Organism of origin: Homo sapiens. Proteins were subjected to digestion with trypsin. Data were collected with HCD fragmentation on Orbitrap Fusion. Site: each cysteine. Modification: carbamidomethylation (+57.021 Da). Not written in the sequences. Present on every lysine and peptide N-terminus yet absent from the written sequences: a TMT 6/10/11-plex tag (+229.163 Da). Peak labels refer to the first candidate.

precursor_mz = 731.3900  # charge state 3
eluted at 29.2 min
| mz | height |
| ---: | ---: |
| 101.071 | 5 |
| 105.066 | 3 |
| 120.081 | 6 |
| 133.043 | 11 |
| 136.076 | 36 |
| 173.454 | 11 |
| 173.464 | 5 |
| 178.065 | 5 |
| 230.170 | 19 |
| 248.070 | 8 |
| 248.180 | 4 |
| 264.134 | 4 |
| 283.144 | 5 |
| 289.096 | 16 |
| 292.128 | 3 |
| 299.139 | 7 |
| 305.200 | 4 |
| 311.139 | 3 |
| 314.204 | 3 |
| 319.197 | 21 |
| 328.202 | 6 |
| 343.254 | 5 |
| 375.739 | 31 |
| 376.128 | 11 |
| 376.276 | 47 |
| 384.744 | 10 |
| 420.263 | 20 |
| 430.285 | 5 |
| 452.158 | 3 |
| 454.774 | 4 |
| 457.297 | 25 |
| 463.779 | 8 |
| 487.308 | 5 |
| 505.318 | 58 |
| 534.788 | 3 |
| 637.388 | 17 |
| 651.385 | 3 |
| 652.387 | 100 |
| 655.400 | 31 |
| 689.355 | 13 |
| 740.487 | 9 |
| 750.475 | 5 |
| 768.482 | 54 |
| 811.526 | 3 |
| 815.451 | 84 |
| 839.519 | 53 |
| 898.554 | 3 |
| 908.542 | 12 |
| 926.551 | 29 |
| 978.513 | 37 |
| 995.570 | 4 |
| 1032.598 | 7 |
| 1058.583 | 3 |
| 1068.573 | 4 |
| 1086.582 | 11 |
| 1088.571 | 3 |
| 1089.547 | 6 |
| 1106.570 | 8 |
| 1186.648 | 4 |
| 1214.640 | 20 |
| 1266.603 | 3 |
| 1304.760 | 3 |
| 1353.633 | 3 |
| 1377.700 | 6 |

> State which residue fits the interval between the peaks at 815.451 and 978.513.
Measured gap 163.062 versus residue mass 163.063: a match to tyrosine (Y).

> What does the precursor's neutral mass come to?
Take the m/z, subtract 1.00728, multiply what remains by 3, and you get 2191.148 Da.

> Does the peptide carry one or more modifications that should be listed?
Negative.

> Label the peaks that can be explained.
y_1 +K = 376.28 | y_2 +E = 505.32 | y_3 +F = 652.39 | y_4 +Y = 815.45 | y_5 +Y = 978.51 | y_6 +Q = 1106.57 | y_7 +C = 1266.60 | y_8 +S = 1353.63 | b_1 +L = 343.25 | b_2 +N = 457.30 | b_4 +PT = 655.40 | b_5 +L = 768.48 | b_6 +A = 839.52 | b_7 +S = 926.55 | b_8 +C = 1086.58 | b_9 +Q = 1214.64 | b_10 +Y = 1377.70 | y_2-H2O = 487.31 | y_6-H2O = 1088.57 | y_6-NH3 = 1089.55 | b_4-H2O = 637.39 | b_5-H2O = 750.48 | b_7-H2O = 908.54 | b_8-H2O = 1068.57 | a_5 = 740.49 | a_6 = 811.53 | a_7 = 898.55 | a_8 = 1058.58 | a_9 = 1186.65 | internal SC = 248.07 | internal QY-CO = 264.13 | internal YF-CO = 283.14 | internal CQ = 289.10 | internal QY = 292.13 | internal YF = 311.14 | internal SCQ = 376.13 | internal CQY = 452.16 | immonium Q = 101.07 | immonium F = 120.08 | immonium C(cam) = 133.04 | immonium Y = 136.08 | intact tag = 230.17

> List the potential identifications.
{"LNPTLASCQYYFEK": "99%"}

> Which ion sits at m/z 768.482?
The ion at m/z 768.482 is b_5, corresponding to the first 5 residues (LNPTL), charge 1+.

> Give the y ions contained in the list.
y1, y2, y3, y4, y5, y6, y7 and y8.

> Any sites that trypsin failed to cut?
There are none.